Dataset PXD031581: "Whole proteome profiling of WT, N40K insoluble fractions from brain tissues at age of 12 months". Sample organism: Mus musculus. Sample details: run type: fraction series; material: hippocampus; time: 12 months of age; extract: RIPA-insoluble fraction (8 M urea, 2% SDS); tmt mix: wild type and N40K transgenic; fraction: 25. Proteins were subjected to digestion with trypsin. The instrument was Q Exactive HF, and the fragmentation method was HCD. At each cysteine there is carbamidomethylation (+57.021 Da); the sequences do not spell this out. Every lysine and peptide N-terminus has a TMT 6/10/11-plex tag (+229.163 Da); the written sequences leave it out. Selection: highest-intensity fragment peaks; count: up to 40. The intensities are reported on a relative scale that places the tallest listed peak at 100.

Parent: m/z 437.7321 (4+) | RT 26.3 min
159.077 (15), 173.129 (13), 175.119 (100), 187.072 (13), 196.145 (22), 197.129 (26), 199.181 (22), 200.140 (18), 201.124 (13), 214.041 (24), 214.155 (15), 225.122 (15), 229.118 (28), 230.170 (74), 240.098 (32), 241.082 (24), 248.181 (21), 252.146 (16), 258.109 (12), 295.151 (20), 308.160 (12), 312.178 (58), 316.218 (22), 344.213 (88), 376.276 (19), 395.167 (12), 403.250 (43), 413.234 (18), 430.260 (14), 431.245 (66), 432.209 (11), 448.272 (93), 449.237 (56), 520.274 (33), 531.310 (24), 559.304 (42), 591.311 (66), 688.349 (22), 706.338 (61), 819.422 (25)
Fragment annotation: 175.12 -> y1+ +R, 312.18 -> y2+ +H, 449.24 -> y3+ +H, 225.12 -> y3++, 520.27 -> y4+ +A, 591.31 -> y5+ +A, 706.34 -> y6+ +D, 819.42 -> y7+ +L, 344.21 -> b1+ +N, 431.25 -> b2+ +S, 559.30 -> b3+ +Q, 688.35 -> b4+ +E, 295.15 -> y2-NH3+, 432.21 -> y3-NH3+, 413.23 -> b2-H2O+, 316.22 -> a1+, 403.25 -> a2+, 531.31 -> a3+, 159.08 -> internal-DA-CO, 187.07 -> internal-DA, 201.12 -> internal-LD-CO, 229.12 -> internal-LD, 240.10 -> internal-QE-H2O, 258.11 -> internal-QE, 395.17 -> internal-DAAH, 230.17 -> intact tag
Suggested sequence: NSQEQLLDAAHHR [high]
Modifications: only the fixed ones | Chemical formula: C70[13C]4H119N24[15N]O24 | Theoretical neutral mass: 1746.8964 Da | Error: +1.6 ppm | Intensity explained: 74% | Protein match: Bridge-like lipid transfer protein family member 1 (Bltp1, A2AAE1) | Taxon: Mus musculus | Neutral mass: 1746.899 Da